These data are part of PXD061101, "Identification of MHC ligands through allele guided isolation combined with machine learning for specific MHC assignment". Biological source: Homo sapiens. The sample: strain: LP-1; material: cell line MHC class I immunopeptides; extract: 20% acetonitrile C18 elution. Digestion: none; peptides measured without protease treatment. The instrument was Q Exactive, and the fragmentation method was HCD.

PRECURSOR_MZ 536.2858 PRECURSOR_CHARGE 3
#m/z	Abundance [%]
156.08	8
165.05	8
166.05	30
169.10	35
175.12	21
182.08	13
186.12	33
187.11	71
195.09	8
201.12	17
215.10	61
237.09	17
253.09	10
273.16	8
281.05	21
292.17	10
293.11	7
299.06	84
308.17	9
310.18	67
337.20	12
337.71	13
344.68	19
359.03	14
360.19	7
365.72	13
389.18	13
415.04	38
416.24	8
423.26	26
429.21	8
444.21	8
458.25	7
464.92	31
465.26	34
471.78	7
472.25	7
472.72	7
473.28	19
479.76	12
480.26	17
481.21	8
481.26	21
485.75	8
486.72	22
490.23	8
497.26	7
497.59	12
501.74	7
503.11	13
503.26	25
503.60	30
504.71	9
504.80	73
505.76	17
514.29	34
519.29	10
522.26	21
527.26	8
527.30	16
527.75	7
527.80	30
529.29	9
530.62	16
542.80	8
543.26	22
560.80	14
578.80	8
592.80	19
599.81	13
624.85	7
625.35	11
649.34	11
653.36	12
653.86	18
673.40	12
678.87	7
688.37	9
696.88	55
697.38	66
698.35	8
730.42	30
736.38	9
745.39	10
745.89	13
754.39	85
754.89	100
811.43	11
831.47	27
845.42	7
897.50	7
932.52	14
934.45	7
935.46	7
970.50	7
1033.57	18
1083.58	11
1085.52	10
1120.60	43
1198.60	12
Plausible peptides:
  VDSGKSTTTGHLIYK (confident)
Mods: none
Chemical formula: C70H115N19O24
Mass error: -0.4 ppm
Matched intensity: 50%
Backbone bonds with an ion: 12 of 14
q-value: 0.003
Neutral mass: 1605.836 Da
Residues the ladder does not order: H11-L12, Y14-K15
Marked peaks: 187.11 [a2]; 215.10 [b2]; 273.16 [int(SGK)]; 292.17 [y2-H2O]; 308.17 [int(GHL)]; 310.18 [y2]; 337.20 [y5++]; 360.19 [int(SGKS)]; 365.72 [y6++]; 416.24 [y7++]; 423.26 [y3]; 458.25 [y8-NH3++]; 464.92 [y13+++]; 465.26 [y13+++ isotope]; 503.26 [y14+++]; 503.60 [y14+++ isotope]; 560.80 [y10++]; 592.80 [b12++]; 624.85 [y11++]; 649.34 [b13++]; 653.36 [y12++]; 653.86 [y12++ isotope]; 673.40 [y5]; 688.37 [y13-NH3++]; 696.88 [y13++]; 697.38 [y13++ isotope]; 730.42 [y6]; 745.39 [y14-H2O++]; 745.89 [y14-H2O++ isotope]; 754.39 [y14++]; 754.89 [y14++ isotope]; 831.47 [y7]; 932.52 [y8]; 934.45 [b10]; 935.46 [b10 isotope]; 1033.57 [y9]; 1120.60 [y10]